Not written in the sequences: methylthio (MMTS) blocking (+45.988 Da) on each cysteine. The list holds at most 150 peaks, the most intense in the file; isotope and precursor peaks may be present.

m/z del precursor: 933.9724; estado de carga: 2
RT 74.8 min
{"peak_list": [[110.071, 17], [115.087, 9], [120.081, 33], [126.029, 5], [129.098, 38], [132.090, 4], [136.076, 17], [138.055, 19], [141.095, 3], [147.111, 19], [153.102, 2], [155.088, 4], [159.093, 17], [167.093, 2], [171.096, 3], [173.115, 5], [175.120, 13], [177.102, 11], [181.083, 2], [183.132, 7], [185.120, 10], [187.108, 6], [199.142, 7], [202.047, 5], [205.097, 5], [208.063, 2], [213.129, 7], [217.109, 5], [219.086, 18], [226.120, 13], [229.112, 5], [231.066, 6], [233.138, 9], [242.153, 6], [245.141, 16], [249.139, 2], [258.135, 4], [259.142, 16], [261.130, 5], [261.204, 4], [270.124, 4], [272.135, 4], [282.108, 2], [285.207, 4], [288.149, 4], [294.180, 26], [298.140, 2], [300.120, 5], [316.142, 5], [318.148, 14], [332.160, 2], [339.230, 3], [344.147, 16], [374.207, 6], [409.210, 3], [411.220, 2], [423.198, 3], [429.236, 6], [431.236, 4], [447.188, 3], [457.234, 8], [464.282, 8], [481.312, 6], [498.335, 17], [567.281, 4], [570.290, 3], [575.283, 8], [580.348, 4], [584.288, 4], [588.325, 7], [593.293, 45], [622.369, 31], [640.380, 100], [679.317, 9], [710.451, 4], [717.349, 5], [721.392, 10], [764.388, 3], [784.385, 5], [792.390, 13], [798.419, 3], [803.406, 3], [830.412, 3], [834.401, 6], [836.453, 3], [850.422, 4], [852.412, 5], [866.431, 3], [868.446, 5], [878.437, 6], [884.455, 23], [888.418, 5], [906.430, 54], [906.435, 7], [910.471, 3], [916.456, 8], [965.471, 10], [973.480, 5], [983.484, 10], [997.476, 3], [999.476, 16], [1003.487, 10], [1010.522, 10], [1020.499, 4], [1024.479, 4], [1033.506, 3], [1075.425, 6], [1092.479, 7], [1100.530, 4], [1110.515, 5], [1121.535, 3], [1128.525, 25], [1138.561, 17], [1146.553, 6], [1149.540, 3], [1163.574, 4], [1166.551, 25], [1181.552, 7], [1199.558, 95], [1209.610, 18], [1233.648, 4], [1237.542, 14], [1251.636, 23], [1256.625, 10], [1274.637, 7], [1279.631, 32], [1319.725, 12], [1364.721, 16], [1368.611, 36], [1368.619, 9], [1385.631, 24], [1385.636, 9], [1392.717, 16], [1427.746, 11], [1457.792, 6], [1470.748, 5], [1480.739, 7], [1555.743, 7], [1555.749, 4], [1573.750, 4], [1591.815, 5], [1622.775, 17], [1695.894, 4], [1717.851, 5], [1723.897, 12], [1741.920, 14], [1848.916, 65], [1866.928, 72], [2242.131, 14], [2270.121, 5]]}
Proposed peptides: {"GNIPTWAKDYKPSDFK": "80%"}
Neutral mass: 1865.930 Da
Annotation:
120.08: immonium F
136.08: immonium Y
147.11: y1
159.09: immonium W
294.18: y2
409.21: y3
575.28: y5-H2O
593.29: y5
721.39: y6
852.41: b15-NH3^2
866.43: y7-H2O
884.46: y7
965.47: b9-H2O
983.48: b9
999.48: y8
1128.53: b10-H2O
1146.55: b10
1256.63: b11-H2O
1274.64: b11
1555.74: b14-H2O
1573.75: b14
1695.89: y14
1866.93: precursor

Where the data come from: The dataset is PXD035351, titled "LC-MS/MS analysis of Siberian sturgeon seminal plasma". The specimen is from Acipenser baerii. Sample details: material: seminal plasma; treatment: LH-RH injection. Cleavage enzyme: trypsin. The mass spectrometer was Orbitrap Exploris 480.